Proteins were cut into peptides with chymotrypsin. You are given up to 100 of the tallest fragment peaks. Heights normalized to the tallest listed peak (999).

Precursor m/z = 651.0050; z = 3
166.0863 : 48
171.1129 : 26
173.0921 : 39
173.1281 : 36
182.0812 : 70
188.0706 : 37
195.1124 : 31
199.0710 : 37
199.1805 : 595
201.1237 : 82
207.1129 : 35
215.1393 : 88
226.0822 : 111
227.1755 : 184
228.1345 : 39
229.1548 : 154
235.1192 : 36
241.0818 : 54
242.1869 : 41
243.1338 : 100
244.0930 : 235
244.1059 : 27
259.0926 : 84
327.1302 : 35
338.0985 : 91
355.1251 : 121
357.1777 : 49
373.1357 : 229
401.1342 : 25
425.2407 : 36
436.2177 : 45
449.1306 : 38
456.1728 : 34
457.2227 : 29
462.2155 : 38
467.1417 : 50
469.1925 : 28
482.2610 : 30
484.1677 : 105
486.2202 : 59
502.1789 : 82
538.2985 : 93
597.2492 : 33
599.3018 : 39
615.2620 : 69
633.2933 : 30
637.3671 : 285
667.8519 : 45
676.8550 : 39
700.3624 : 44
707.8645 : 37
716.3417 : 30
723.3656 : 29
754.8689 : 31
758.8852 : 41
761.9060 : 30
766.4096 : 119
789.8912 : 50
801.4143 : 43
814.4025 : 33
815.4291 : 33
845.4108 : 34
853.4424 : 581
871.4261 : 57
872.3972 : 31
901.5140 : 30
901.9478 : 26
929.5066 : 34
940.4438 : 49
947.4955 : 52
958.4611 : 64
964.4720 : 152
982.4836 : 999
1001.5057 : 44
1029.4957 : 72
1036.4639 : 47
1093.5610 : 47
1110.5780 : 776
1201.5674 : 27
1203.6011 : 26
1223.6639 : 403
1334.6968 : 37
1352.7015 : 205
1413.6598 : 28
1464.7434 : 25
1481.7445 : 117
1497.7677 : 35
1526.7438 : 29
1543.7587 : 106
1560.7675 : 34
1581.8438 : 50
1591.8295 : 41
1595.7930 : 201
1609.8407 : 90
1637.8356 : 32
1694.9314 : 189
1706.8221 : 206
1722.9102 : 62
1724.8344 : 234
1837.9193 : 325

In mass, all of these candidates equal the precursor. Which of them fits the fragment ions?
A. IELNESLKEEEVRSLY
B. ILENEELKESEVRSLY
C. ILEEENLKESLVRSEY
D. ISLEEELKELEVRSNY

B

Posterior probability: 0.99
Marked peaks:
ion	m/z
y1	182.0812
y4	538.2985
y5	637.3671
y6	766.4096
y7	853.4424
y8	982.4836
y9	1110.5780
y10	1223.6639
y11	1352.7015
y11++	676.8550
y12	1481.7445
y13	1595.7930
y14	1724.8344
y15	1837.9193
b2	227.1755
b5	599.3018
y8-H2O	964.4720
y9-NH3	1093.5610
y11-H2O	1334.6968
y11-H2O++	667.8519
y13-NH3++	789.8912
y14-H2O	1706.8221
a2	199.1805
int(SL-CO)	173.1281
int(SL)	201.1237
int(LE-CO)	215.1393
int(EN-H2O)	226.0822
int(EE-H2O)	241.0818
int(LK)	242.1869
int(LE)	243.1338
int(EN)	244.0930
int(EE)	259.0926
int(ENE-H2O)	355.1251
int(LEN)	357.1777
int(ENE)	373.1357
int(LENE)	486.2202
int(ENEE)	502.1789